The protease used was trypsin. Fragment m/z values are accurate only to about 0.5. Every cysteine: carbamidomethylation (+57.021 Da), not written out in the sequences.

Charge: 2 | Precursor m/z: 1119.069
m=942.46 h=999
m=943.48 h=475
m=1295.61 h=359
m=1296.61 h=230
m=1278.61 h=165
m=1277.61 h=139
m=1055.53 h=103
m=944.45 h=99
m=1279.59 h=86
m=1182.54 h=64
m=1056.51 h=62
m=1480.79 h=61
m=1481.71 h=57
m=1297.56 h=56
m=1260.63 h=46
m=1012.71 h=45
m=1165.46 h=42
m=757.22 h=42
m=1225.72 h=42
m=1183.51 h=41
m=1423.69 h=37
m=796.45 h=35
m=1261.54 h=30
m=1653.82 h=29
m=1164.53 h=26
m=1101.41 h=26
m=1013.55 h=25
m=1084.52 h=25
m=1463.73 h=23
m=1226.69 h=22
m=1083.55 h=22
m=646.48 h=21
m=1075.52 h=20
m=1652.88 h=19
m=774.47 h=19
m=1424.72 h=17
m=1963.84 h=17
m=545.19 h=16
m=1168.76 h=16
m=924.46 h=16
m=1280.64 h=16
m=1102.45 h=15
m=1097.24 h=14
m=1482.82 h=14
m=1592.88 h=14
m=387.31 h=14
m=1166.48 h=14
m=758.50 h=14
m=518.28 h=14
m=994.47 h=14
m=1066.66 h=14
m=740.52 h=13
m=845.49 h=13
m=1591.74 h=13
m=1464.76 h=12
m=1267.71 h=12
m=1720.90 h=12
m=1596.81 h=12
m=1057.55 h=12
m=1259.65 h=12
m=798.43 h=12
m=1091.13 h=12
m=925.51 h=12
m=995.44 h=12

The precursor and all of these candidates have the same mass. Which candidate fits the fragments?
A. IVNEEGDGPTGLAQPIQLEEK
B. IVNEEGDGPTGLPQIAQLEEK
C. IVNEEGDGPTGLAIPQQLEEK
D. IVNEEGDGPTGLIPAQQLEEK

Choice D, IVNEEGDGPTGLIPAQQLEEK.

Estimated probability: 0.99
Marked peaks:
- y4, 518.28
- y5, 646.48
- b7, 757.22
- b8-H2O, 796.45
- y8, 942.46
- y8 13C, 943.48
- y9, 1055.53
- y9 13C, 1056.51
- b12-H2O, 1164.53
- b12-NH3, 1165.46
- b12-NH3 13C, 1166.48
- b12, 1182.54
- b12 13C, 1183.51
- y11, 1225.72
- y11 13C, 1226.69
- b13-H2O, 1277.61
- b13-NH3, 1278.61
- b13-NH3 13C, 1279.59
- b13, 1295.61
- b13 13C, 1296.61
- y13, 1423.69
- y13 13C, 1424.72
- y14, 1480.79
- y14 13C, 1481.71
- b16, 1591.74
- b16 13C, 1592.88